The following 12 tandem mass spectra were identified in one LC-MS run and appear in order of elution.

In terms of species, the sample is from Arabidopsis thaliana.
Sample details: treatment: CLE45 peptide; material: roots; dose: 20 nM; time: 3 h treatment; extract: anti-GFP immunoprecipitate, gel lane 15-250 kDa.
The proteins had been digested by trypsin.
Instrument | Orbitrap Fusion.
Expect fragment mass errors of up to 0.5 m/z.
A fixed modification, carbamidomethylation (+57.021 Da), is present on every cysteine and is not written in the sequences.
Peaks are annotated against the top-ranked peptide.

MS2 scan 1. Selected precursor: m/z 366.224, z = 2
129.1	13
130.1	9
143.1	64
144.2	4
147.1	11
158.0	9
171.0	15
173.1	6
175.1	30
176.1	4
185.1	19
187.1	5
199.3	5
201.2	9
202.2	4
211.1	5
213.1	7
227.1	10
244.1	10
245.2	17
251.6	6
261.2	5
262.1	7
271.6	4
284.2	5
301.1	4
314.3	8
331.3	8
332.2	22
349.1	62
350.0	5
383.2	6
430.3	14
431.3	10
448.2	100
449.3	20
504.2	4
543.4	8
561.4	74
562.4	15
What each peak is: y1 at 175.1 | y2 at 262.1 | y3 at 349.1 | y4 at 448.2 | y5 at 561.4 | b2 at 171.0 | b3 at 284.2 | b4 at 383.2 | y1-NH3 at 158.0 | y2-H2O at 244.1 | y2-NH3 at 245.2 | y3-NH3 at 332.2 | a2 at 143.1 | y3 13C at 350.0 | y4 13C at 449.3 | y5 13C at 562.4
Sequence: GLIVSSR - firm
Explained intensity: 72% | Backbone bonds with an ion: 5 of 6 | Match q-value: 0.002

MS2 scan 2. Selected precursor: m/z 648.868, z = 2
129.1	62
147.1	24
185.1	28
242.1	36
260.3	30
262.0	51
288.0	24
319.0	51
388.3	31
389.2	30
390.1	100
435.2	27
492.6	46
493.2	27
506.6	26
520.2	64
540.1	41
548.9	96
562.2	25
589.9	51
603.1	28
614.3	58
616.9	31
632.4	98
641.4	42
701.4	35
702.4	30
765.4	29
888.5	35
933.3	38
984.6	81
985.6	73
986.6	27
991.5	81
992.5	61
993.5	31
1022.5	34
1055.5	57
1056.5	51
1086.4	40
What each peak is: y5 at 614.3 | y6 at 701.4 | y9 at 984.6 | y9²⁺ at 493.2 | y10 at 1055.5 | b2 at 242.1 | b11²⁺ at 562.2 | y8-H2O²⁺ at 435.2
Sequence: LKAPADSPLQTR - good
Explained intensity: 19% | Backbone bonds with an ion: 5 of 11 | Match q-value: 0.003

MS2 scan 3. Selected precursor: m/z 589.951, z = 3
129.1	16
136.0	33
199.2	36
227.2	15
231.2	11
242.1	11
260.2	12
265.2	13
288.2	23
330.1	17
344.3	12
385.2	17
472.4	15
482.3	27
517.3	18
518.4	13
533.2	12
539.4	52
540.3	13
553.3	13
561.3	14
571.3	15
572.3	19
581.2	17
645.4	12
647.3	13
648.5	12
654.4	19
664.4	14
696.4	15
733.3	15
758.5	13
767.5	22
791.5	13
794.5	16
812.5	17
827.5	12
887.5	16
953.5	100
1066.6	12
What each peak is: y2 at 288.2 | y3 at 385.2 | y4 at 482.3 | y5 at 539.4 | y6 at 654.4 | y8 at 812.5 | b2 at 260.2 | b4 at 517.3 | b5 at 664.4 | b6 at 827.5 | y8-H2O at 794.5 | b5-NH3 at 647.3 | b2-H2O or y4²⁺ at 242.1 | Imm-Y at 136.0 | y5 13C at 540.3
Sequence: KMEQFYEGTDGPPLR - firm
Explained intensity: 39% | Backbone bonds with an ion: 10 of 14 | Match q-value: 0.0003

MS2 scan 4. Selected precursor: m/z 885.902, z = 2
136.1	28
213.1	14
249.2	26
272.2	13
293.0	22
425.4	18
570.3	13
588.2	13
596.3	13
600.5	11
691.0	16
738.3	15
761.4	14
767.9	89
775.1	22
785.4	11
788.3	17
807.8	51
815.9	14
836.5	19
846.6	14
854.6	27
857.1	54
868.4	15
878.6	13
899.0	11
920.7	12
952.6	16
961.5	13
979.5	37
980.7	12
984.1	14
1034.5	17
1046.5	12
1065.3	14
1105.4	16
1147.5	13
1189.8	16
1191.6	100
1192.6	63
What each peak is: y3 at 425.4 | y4 at 588.2 | y7 at 979.5 | y9 at 1191.6 | y9²⁺ at 596.3 | b2 at 293.0 | y4-H2O at 570.3 | y7-H2O at 961.5 | y9 13C at 1192.6
Sequence: YETGEPDYEVYLHR - good
Explained intensity: 32% | Backbone bonds with an ion: 5 of 13 | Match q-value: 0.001

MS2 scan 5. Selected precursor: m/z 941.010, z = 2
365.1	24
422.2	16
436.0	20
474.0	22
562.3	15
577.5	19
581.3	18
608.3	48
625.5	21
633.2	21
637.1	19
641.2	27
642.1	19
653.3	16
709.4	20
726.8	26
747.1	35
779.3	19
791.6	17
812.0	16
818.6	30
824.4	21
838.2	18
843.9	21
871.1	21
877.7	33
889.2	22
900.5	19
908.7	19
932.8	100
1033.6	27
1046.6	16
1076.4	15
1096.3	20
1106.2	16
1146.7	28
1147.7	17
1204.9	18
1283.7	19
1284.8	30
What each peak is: y10 at 1033.6 | y11 at 1146.7 | y12 at 1283.7 | b5-NH3 at 581.3 | y11 13C at 1147.7
Sequence: QVQEIHLTTSLEQGGIK - good
Explained intensity: 12% | Backbone bonds with an ion: 3 of 16 | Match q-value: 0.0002

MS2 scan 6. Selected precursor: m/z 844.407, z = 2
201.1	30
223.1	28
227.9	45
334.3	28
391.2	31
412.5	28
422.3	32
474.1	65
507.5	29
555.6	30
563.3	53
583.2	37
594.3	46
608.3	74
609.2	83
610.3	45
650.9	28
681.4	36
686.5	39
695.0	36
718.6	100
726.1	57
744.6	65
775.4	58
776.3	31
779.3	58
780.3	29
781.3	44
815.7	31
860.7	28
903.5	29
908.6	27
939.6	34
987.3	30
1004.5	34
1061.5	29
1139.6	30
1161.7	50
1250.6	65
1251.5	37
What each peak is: y5 at 563.3 | y7 at 775.4 | y8 at 903.5 | y11 at 1250.6 | b2 at 227.9 | b5-H2O at 507.5 | y7 13C at 776.3 | y11 13C at 1251.5
Sequence: INPISMEQPDGPSFR - good
Explained intensity: 21% | Backbone bonds with an ion: 5 of 14 | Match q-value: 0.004

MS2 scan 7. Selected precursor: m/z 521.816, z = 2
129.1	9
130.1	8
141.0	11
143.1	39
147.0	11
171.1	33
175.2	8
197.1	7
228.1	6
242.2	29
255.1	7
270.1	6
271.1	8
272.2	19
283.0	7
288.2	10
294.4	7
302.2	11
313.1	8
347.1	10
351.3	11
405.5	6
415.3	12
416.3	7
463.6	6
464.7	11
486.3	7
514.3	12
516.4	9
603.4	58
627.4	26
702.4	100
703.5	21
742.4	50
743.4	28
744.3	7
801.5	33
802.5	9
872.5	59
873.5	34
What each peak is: y1 at 175.2 | y2 at 288.2 | y4 at 516.4 | y5 at 603.4 | y5²⁺ at 302.2 | y6 at 702.4 | y7 at 801.5 | y8 at 872.5 | y9²⁺ at 486.3 | b2 at 171.1 | b3 at 242.2 | a2 at 143.1 | y6 13C at 703.5 | y7 13C at 802.5 | y8 13C at 873.5
Sequence: AVAVVSVELR - firm
Explained intensity: 61% | Backbone bonds with an ion: 8 of 9 | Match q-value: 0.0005

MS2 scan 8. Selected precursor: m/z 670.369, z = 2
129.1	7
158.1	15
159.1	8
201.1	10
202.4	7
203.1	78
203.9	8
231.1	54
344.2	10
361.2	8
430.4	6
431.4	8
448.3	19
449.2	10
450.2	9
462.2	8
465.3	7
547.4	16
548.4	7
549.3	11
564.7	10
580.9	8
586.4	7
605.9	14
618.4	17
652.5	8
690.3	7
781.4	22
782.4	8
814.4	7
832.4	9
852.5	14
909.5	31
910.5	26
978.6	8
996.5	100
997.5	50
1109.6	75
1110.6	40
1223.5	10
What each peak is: y3 at 361.2 | y4 at 448.3 | y5 at 547.4 | y6 at 618.4 | y7 at 781.4 | y8 at 852.5 | y9 at 909.5 | y10 at 996.5 | y11 at 1109.6 | b2 at 231.1 | b3 at 344.2 | y1-H2O at 129.1 | y4-H2O at 430.4 | y10-H2O at 978.6 | a2 at 203.1 | b4 or y4-NH3 at 431.4 | y5 13C at 548.4 | y7 13C at 782.4 | y10 13C at 997.5 | y11 13C at 1110.6
Sequence: MVISGAYAVSTLK - firm
Explained intensity: 75% | Backbone bonds with an ion: 9 of 12 | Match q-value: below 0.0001

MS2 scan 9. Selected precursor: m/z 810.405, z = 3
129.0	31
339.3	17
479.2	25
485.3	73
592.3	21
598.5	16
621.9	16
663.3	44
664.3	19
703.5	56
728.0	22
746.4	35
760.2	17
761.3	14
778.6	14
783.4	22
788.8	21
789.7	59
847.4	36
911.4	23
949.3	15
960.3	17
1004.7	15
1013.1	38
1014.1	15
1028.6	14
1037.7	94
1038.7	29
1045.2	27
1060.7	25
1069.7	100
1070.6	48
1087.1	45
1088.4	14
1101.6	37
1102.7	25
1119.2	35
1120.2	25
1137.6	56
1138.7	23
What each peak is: y4 at 479.2 | y5 at 592.3 | y6 at 663.3 | y8 at 911.4 | y17²⁺ at 1045.2 | y18²⁺ at 1101.6 | b11²⁺ at 703.5 | b12²⁺ at 760.2 | b5-H2O at 598.5 | b19-H2O²⁺ at 1119.2 | y6 13C at 664.3
Sequence: KVLQM(ox)LRDEFELTM(ox)ALSGCR - good
Explained intensity: 25% | Backbone bonds with an ion: 7 of 19 | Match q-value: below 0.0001

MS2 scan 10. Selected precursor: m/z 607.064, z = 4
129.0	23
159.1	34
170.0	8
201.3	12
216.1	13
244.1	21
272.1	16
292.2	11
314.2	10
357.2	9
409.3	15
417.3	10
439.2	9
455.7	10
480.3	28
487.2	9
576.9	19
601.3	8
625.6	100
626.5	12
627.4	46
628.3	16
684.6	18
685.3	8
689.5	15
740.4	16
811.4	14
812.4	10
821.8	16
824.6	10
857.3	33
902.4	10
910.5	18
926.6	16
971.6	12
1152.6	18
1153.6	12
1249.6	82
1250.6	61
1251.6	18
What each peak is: y2 at 272.1 | y3 at 409.3 | y4 at 480.3 | y5 at 627.4 | y5²⁺ at 314.2 | y6 at 740.4 | y7 at 811.4 | y8 at 926.6 | y10 at 1152.6 | y10²⁺ at 576.9 | y11 at 1249.6 | y11²⁺ at 625.6 | y11³⁺ at 417.3 | y12²⁺ at 689.5 | y14²⁺ at 821.8 | y15²⁺ at 857.3 | b3 at 357.2 | a6 at 685.3 | Imm-W at 159.1 | y5 13C at 628.3 | y10 13C at 1153.6 | y11 13C at 1250.6
Sequence: LGWQDIATYKPPEDALFAHPR - firm
Explained intensity: 72% | Backbone bonds with an ion: 13 of 20 | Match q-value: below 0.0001

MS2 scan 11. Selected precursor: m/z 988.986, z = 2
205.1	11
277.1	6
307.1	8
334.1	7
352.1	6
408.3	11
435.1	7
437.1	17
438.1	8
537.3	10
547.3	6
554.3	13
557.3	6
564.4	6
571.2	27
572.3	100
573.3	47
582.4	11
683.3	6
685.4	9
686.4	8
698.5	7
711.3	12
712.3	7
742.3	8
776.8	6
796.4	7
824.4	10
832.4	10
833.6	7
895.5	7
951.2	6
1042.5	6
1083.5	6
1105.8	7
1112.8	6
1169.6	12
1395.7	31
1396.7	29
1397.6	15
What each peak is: y6 at 572.3 | y7 at 685.4 | y8 at 832.4 | y11 at 1169.6 | y13 at 1395.7 | y13²⁺ at 698.5 | b2 at 205.1 | b3 at 352.1 | b5 at 582.4 | b8 at 895.5 | b3-H2O at 334.1 | y6-H2O or a5 at 554.3 | y6 13C at 573.3 | y13 13C at 1396.7
Sequence: FGFETPESSYFIPGATVK - good
Explained intensity: 57% | Backbone bonds with an ion: 8 of 17 | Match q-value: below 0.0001

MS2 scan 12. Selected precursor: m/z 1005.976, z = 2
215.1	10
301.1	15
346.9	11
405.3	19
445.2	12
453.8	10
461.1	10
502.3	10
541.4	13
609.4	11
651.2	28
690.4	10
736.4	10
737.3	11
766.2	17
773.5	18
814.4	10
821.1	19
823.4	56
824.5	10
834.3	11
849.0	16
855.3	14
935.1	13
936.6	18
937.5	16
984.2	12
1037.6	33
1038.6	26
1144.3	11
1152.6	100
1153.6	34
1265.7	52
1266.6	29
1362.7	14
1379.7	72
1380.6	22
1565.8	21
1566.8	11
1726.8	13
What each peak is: y3 at 405.3 | y7 at 823.4 | y8 at 936.6 | y9 at 1037.6 | y10 at 1152.6 | y11 at 1265.7 | y12 at 1379.7 | y12²⁺ at 690.4 | y13 at 1565.8 | y12-NH3 at 1362.7 | y7 13C at 824.5 | y9 13C at 1038.6 | y10 13C at 1153.6 | y11 13C at 1266.6 | y12 13C at 1380.6 | y13 13C at 1566.8
Sequence: GEVCWNLDTLGDFVVMR - firm
Explained intensity: 62% | Backbone bonds with an ion: 8 of 16 | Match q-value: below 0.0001